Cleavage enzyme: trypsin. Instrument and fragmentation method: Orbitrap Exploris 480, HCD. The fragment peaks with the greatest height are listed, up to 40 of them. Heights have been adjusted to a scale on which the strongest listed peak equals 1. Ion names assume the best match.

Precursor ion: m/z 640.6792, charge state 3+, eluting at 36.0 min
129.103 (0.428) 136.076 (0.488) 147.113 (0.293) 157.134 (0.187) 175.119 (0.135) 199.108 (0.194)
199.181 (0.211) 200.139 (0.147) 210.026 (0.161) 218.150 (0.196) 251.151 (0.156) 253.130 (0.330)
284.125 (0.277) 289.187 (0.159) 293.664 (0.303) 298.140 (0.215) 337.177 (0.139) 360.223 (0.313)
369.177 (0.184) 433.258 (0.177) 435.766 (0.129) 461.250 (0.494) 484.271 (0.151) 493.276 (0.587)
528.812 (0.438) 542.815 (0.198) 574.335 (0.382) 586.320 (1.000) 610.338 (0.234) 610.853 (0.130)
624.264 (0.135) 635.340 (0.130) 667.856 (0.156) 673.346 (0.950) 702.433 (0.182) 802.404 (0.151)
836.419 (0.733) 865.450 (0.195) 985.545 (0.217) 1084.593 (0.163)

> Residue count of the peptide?
A total of 18 residues.

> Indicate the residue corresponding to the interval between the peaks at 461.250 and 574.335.
The spacing of 113.085 matches leucine or isoleucine (L/I), whose residue mass is 113.084.

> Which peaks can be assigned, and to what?
y1 147.113
y2 218.150
y3 289.187
y4 360.223
y6 586.320
y6++ 293.664
y7 673.346
y7++ 337.177
y8 836.419
b4 461.250
b5 574.335
b6 702.433
b8++ 435.766
b9 985.545
b9++ 493.276
b10++ 542.815
b12++ 667.856
y1-H2O 129.103
y2-H2O 200.139
b9-H2O++ 484.271
a4 433.258
internal HL 251.151
internal PAD 284.125
internal PEA 298.140
internal PEAA 369.177
imm Y 136.076

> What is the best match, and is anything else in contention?
[Gln->pyro-Glu]-QLVHLKPADVYSPEAAAK 99%

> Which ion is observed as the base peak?
m/z 586.320, ion y6, the last 6 residues (PEAAAK), charge 1+.